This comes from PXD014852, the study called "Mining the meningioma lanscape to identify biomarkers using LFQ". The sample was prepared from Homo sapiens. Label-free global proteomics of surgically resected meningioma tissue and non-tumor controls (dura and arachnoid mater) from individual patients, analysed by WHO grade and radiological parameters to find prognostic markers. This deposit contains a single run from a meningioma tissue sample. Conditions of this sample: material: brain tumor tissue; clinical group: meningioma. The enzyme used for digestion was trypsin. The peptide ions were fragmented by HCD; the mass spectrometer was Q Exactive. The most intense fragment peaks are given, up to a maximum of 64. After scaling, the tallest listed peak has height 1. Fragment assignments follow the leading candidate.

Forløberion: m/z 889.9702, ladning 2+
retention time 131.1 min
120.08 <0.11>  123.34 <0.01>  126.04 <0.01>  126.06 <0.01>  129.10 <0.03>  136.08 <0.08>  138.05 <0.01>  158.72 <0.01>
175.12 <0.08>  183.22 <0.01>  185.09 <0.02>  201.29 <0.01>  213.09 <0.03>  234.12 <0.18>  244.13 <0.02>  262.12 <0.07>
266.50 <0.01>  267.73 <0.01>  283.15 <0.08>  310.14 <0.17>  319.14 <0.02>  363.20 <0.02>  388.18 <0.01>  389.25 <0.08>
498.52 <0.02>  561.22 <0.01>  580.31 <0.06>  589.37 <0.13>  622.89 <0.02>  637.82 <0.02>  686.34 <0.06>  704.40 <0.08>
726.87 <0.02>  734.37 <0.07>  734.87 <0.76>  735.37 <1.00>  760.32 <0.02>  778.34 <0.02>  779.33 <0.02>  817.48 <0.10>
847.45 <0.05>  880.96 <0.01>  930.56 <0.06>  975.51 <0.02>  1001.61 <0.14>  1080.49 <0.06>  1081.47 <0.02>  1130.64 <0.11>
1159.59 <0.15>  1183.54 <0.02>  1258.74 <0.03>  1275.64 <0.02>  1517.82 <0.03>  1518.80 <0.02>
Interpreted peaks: 120.08 is imm F, 175.12 is y1, 234.12 is a2, 262.12 is b2, 319.14 is b3, 363.20 is y3, 589.37 is y5, 704.40 is y6, 760.32 is b7-18, 778.34 is b7, 817.48 is y7, 880.96 is precursor-18(2+), 930.56 is y8, 1001.61 is y9, 1130.64 is y10, 1258.74 is y11, 1517.82 is y14
Sequences that fit: {"[Carbamidomethyl]-GFGSDKEAILDIITSR": "75%"}
Precursor neutral mass: 1777.926 Da